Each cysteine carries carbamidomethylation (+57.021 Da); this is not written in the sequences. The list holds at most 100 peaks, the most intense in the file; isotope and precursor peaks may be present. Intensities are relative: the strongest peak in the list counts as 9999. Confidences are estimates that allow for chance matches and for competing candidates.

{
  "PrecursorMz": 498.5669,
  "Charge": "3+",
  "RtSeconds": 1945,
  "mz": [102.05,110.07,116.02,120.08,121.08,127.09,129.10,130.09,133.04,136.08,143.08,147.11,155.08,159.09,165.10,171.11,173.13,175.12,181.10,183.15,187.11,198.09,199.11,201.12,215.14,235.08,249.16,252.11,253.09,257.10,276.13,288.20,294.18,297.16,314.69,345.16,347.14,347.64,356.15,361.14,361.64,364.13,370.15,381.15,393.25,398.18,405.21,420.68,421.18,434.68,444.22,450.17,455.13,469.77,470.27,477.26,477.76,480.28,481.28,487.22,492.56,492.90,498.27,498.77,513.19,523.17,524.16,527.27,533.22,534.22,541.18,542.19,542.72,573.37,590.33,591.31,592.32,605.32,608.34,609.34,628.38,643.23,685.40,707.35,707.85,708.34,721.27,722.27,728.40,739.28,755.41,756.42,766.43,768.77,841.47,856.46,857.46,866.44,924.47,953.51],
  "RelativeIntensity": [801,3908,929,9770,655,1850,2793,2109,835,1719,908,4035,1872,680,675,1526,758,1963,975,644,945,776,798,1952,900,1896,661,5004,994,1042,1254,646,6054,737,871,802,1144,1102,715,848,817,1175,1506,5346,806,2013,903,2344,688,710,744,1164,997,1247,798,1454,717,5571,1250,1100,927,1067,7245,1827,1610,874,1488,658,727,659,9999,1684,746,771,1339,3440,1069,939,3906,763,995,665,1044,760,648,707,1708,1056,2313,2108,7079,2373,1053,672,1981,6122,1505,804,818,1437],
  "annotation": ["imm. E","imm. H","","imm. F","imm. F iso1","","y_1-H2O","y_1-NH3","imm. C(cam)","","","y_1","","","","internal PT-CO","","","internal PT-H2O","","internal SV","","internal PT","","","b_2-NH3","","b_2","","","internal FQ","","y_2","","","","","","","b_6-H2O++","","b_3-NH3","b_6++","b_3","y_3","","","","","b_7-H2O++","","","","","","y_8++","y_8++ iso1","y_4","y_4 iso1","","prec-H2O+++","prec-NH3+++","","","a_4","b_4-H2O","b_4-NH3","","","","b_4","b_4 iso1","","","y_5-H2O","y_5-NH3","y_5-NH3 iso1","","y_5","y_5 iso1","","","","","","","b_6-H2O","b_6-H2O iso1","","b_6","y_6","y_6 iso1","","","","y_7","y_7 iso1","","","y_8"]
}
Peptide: NHECPTFQSVFK [0.99]
Modifications: only the fixed ones | Elemental formula: C66H96N18O20S | Monoisotopic mass: 1492.6769 Da | Precursor neutral mass: 1492.679 Da | Residues whose order the peaks leave open: N1-H2

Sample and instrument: Peptide fragmentation: HCD. Source: synthetic peptides.